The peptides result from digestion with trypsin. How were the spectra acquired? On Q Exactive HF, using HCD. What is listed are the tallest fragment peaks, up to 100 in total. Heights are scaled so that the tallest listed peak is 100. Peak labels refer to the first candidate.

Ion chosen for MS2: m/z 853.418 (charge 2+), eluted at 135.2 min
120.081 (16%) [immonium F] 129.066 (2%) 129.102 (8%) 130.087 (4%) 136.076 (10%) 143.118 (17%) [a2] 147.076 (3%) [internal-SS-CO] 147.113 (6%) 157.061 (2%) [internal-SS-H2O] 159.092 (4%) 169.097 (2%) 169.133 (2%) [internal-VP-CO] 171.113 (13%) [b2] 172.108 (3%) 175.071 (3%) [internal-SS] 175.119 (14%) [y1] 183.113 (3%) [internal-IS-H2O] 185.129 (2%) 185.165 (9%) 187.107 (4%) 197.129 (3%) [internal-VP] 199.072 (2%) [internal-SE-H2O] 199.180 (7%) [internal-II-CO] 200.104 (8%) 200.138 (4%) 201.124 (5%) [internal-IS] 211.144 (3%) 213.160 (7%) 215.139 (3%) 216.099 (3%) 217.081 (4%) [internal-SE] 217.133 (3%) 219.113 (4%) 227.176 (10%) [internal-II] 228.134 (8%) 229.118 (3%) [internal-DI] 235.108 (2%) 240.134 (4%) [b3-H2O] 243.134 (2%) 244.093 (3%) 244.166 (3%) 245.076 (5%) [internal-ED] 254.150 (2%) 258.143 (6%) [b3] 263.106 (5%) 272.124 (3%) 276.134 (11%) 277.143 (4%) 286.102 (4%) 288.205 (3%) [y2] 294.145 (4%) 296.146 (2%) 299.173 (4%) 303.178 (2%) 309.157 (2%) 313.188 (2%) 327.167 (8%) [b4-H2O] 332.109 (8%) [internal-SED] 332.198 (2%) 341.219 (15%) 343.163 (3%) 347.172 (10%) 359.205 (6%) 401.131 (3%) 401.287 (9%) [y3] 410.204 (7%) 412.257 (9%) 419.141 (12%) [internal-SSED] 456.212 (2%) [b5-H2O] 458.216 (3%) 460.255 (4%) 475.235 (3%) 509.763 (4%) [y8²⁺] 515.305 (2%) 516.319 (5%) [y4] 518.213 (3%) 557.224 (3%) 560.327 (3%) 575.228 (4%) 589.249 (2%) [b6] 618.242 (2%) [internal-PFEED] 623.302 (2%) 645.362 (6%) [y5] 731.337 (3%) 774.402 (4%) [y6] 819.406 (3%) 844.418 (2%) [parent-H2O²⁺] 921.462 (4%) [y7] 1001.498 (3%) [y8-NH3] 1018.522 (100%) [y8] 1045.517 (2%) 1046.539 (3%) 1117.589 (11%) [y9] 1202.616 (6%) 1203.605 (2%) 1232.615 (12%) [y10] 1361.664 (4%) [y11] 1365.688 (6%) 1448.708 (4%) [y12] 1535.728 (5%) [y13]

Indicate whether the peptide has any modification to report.
The answer is no.

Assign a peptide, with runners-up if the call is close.
  GISSEDVPFEEDIIR, probability 0.99